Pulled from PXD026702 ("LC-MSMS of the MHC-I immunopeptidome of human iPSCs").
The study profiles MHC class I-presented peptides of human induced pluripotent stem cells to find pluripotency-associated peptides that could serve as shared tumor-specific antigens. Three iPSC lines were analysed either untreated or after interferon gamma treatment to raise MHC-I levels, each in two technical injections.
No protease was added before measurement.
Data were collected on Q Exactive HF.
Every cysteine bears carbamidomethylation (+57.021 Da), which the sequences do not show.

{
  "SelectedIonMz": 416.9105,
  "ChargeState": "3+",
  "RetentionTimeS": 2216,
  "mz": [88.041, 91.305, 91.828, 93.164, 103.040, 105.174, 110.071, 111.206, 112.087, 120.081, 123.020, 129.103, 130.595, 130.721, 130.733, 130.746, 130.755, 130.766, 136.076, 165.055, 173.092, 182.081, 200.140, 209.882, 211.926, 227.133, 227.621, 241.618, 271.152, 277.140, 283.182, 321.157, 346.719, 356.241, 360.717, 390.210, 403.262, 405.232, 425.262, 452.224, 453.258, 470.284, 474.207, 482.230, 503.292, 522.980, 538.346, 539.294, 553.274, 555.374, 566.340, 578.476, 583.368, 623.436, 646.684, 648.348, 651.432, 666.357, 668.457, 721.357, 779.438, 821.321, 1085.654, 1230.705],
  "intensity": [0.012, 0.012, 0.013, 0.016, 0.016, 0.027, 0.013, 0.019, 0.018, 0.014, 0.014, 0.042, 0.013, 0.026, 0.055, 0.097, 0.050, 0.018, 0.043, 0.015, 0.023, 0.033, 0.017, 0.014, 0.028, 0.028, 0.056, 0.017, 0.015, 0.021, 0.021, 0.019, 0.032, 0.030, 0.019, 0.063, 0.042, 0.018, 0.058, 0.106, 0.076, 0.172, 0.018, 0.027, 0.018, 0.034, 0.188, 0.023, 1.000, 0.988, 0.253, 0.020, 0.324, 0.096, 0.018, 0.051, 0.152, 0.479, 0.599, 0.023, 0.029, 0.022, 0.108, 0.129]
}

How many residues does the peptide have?
It contains 10 residues.

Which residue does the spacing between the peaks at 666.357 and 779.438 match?
Spacing 113.081 -> leucine or isoleucine (L/I), residue mass 113.084.

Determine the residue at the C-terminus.
Tyrosine [Y].

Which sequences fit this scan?
#1 RKANILTNRY (confidence 99%)

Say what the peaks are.
182.081 = y1, 452.224 = y3, 553.274 = y4, 277.140 = y4^2, 666.357 = y5, 779.438 = y6, 356.241 = b3, 470.284 = b4, 583.368 = b5, 321.157 = y2-NH3, 648.348 = y5-H2O, 453.258 = b4-NH3, 227.133 = b4-NH3^2, 566.340 = b5-NH3, 283.182 = b5-H2O^2, 555.374 = a5, 200.140 = internal-KA, 271.152 = internal-NR, 112.087 = R-NH3 immonium, 136.076 = Y immonium

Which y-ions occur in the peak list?
y1, y3, y4, y5 and y6.

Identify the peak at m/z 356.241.
m/z 356.241 represents b3, namely the first 3 residues (RKA), charge 1+.

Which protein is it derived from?
Mid1-interacting protein 1 (MID1IP1, Q9NPA3), residues 163 to 172.

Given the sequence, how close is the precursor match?
From the calculated m/z, 416.9106, an error of -0.1 ppm follows.